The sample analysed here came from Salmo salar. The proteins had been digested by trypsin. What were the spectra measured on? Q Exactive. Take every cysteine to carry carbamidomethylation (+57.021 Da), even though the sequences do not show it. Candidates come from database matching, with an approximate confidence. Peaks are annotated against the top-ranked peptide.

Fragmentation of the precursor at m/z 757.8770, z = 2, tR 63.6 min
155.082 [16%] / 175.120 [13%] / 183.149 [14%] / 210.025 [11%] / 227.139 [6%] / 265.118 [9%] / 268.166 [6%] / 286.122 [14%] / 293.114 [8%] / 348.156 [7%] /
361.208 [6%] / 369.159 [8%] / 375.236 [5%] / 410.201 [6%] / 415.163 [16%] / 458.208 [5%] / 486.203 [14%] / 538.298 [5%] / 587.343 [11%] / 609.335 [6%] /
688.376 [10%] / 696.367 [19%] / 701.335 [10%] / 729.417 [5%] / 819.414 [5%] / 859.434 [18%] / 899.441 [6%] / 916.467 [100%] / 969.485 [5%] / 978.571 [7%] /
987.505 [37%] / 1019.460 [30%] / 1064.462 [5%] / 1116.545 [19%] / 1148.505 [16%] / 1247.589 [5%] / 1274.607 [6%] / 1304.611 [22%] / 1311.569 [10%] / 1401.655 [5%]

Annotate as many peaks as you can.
{"175.12": "y_1", "688.38": "y_6", "819.41": "y_7", "916.47": "y_8", "987.51": "y_9", "1116.55": "y_10", "1247.59": "y_11", "1304.61": "y_12", "1401.66": "y_13", "701.34": "y_13^2", "268.17": "b_3", "899.44": "y_8-NH3", "969.49": "y_9-H2O", "183.15": "a_2", "155.08": "internal PG", "286.12": "internal PGM", "415.16": "internal PGME", "486.20": "internal PGMEA"}

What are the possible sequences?
IPGMEAPMSQAQVR
Probability correct: 99%

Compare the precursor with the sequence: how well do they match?
By calculation the m/z is 757.8763, which means an error of +0.9 ppm.

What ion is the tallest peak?
mz=916.467; ion=y_8; description=the last 8 residues (PMSQAQVR), charge 1+

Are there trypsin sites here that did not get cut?
The peptide contains none.

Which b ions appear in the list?
b3.